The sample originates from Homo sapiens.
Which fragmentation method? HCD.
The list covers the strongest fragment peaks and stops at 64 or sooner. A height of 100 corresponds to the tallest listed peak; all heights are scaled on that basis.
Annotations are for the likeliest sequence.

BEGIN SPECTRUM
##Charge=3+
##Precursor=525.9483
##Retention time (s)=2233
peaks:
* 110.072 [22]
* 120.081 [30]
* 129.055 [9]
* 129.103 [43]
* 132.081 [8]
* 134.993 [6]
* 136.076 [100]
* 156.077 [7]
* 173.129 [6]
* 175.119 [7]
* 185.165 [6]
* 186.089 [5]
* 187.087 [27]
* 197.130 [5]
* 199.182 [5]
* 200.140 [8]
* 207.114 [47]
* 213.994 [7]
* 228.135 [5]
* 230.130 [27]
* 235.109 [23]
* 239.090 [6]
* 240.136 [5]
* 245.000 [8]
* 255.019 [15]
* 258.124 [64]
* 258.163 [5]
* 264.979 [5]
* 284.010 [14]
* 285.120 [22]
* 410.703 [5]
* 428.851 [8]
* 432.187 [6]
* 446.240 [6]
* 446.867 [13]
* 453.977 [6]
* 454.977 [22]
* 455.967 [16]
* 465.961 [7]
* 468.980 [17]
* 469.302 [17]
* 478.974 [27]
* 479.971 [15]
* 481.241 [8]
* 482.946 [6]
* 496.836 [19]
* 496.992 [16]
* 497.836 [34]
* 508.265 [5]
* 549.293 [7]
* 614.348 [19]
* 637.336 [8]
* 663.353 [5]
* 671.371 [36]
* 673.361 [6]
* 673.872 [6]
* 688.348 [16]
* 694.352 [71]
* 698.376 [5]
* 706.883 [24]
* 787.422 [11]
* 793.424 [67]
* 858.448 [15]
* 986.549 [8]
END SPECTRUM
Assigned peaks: 285.120 (y2 +HE), 432.187 (y3 +F), 688.348 (y5 +KQ), 787.422 (y6 +V), 858.448 (y7 +A), 986.549 (y8 +K), 614.348 (y10(2+) +LQ), 671.371 (y11(2+) +N), 706.883 (y12(2+) +A), 235.109 (b2 +YA), 549.293 (y9-17(2+)), 698.376 (y12-17(2+)), 207.114 (a2), 110.072 (immonium H), 120.081 (immonium F), 136.076 (immonium Y)
Proposed peptides:
- YANLQKAVKQFHE (prob. 99%)
Modified residues: none
Monoisotopic mass: 1574.8205 Da
Matched intensity: 36%
Observed mass: 1574.823 Da